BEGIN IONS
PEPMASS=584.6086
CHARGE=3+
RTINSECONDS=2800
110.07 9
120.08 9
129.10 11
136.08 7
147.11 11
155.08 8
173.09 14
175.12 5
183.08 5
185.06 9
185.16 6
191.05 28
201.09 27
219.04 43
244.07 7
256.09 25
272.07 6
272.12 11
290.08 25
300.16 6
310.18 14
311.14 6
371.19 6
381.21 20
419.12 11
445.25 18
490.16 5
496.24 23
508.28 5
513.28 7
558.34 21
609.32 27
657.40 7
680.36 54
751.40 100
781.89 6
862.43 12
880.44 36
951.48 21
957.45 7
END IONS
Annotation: 147.11 y1 +K, 508.28 y4 +TIM(ox), 201.09 b2 +EA, 129.10 y1-H2O, 183.08 b2-H2O, 311.14 b3-H2O, 173.09 a2, 110.07 H immonium, 120.08 F immonium
Proposed peptides: {"EAQGVHDTMFQTIM(ox)K": "55%", "something unlisted": "45%"}
Neutral mass: 1750.804 Da

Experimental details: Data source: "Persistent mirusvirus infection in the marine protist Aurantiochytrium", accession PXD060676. Recorded for this sample: organism: Aurantiochytrium limacinum; strain: ATCC MYA-1381. Proteins were proteolysed with trypsin. Instrument used: Orbitrap Fusion Lumos. Fragmentation used: HCD.